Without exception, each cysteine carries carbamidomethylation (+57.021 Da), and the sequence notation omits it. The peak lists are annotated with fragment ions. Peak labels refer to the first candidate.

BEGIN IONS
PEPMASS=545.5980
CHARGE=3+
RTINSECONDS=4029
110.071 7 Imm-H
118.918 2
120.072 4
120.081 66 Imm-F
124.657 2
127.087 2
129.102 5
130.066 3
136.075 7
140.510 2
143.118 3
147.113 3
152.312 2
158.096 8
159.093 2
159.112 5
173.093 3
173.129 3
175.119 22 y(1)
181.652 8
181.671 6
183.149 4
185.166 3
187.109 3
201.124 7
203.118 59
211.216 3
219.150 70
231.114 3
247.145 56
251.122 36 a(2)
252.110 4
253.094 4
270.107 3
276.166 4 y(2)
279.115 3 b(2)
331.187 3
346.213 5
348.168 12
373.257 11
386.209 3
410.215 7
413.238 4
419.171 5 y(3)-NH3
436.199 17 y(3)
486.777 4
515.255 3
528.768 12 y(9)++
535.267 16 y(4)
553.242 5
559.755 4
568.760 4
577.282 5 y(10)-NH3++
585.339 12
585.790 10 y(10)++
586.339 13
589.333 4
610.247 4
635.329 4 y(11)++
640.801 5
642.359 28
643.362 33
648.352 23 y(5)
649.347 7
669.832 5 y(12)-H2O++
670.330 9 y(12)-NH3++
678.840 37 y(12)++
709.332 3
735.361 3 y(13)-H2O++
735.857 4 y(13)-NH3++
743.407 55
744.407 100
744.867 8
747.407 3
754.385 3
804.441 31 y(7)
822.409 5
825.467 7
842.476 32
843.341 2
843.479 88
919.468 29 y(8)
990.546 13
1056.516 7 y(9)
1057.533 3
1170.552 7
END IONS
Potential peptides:
#1 FMSVNHDGVLVCTR - 0.99
Modifications: only the fixed ones
Molecular formula: C69H111N21O21S2
Calculated monoisotopic mass: 1633.7705 Da
Precursor error: +1.0 ppm
Cleavages seen: 11 of 13
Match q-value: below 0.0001
Neutral mass: 1633.772 Da
Probable co-eluting peptide: VFVTGPDVVR [z=2] - b(2) 247.145, b(3) 346.213, y(3) 373.257, y(5) 585.339, y(6) 642.359, y(7) 743.407, y(8) 842.476

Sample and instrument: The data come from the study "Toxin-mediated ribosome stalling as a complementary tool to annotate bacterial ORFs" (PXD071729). Biological source: Mycobacterium tuberculosis H37Rv. Proteins were subjected to digestion with trypsin. Note that the instrument was Orbitrap Eclipse.